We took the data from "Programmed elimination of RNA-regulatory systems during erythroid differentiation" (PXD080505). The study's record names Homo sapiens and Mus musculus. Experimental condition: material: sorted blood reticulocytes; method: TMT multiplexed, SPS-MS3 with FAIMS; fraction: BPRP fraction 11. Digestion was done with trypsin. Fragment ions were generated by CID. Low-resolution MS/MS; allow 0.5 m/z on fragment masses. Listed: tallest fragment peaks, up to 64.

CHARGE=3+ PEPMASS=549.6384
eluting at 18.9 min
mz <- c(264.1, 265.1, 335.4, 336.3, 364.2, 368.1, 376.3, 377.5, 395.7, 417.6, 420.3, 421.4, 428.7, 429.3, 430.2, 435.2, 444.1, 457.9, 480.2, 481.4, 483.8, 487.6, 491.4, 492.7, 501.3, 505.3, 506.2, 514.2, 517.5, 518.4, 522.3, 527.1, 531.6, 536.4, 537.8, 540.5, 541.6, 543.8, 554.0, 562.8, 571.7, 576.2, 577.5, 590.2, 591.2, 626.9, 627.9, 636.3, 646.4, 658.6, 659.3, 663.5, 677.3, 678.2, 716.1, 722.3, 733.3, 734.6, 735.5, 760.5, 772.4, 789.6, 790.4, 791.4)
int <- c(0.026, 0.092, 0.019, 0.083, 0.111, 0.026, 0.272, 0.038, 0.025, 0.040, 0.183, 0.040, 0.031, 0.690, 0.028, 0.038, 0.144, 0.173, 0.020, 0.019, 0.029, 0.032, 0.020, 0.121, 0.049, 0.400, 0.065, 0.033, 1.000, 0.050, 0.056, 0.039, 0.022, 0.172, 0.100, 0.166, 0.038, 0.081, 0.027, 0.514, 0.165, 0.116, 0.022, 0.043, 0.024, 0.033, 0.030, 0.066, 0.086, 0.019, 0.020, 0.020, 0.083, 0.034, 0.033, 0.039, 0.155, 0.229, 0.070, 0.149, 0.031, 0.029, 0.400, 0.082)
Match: (tmt)-SESLSGPPSAEK(tmt)
Est. probability: 0.99
PTMs: a TMT 6/10/11-plex tag on the N-terminus and a TMT 6/10/11-plex tag on K12 | Chemical formula: C65[13C]8H121N15[15N]2O25 | Theoretical neutral mass: 1645.8929 Da | Mass error: +0.3 ppm | Bonds covered: 8 of 11 | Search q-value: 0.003 | Source protein: AP-4 complex subunit epsilon-1 (Ap4e1, Q80V94) | Location: 849-860 | Organism: Mus musculus
Labelled peaks: 376.3: y1 | 395.7: b6++ | 420.3: y6-H2O++ | 429.3: y6++ | 444.1: b7++ | 457.9: y7++ | 501.3: y8++ | 505.3: y2 | 506.2: y2 iso1 | 536.4: b9++ | 543.8: prec-H2O+++ | 562.8: b10-H2O++ | 571.7: b10++ | 576.2: y3 | 636.3: b11++ | 646.4: b4 | 663.5: y4 | 733.3: b5 | 760.5: y5 | 772.4: b6-H2O | 790.4: b6 | 791.4: b6 iso1